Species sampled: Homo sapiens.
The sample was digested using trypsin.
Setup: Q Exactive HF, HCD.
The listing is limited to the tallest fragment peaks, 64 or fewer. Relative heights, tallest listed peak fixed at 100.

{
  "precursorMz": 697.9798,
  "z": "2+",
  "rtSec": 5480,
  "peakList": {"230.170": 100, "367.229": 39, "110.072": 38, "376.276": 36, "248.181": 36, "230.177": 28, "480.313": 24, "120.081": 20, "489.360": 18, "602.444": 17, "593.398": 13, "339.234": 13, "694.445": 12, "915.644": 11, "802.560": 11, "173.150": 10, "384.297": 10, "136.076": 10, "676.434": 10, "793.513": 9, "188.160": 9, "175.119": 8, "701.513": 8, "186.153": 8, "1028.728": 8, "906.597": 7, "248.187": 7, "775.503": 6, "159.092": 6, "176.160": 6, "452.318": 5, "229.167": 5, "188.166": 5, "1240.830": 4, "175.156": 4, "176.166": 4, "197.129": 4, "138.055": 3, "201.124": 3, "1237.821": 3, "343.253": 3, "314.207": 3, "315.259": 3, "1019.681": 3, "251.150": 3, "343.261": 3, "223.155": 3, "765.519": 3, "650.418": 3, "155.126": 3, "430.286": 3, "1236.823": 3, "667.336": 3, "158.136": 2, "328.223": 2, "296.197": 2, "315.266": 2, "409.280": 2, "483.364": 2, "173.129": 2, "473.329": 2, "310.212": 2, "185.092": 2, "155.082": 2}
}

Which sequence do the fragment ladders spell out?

With a charge of 2+, the precursor at m/z 697.9798 amounts to 1393.945 Da as a neutral molecule.

From the C-terminus, the y series, with water plus one proton (19.018) as its origin:
y1 376.276: +357.258 = K(+229.16)
y2 489.360: +113.084 = L/I
y3 602.444: +113.084 = L/I
y4 701.513: +99.069 = V
y5 802.560: +101.047 = T
y6 915.644: +113.084 = L/I
y7 1028.728: +113.084 = L/I
What remains between the final y ion and the whole peptide (MH+)? 366.22 = H with the terminal +229.16

b series, N-terminal residue first, counted from a proton (1.007):
b1 367.229: +366.222 = H with the terminal +229.16
b2 480.313: +113.084 = L/I
b3 593.398: +113.085 = L/I
b4 694.445: +101.047 = T
b5 793.513: +99.068 = V
b6 906.597: +113.084 = L/I
b7 1019.681: +113.084 = L/I
From the final b ion to the whole peptide (MH+ minus water): 357.26 = K(+229.16)

The matching sequence is (tmt)-HLLTVLLK(tmt), which has a calculated mass of 1393.943 Da. Caveat: nothing in these steps tells L from I.

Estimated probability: 99%
What each peak is: 110.072 immonium H, 173.129 internal TV-CO, 201.124 internal TV, 230.170 cleaved tag, 296.197 internal LTV-H2O, 310.212 internal LLT-H2O, 314.207 internal LTV, 328.223 internal LLT, 339.234 a1, 367.229 b1, 376.276 y1, 452.318 a2, 480.313 b2, 489.360 y2, 593.398 b3, 602.444 y3, 676.434 b4-H2O, 694.445 b4, 701.513 y4, 765.519 a5, 775.503 b5-H2O, 793.513 b5, 802.560 y5, 906.597 b6, 915.644 y6, 1019.681 b7, 1028.728 y7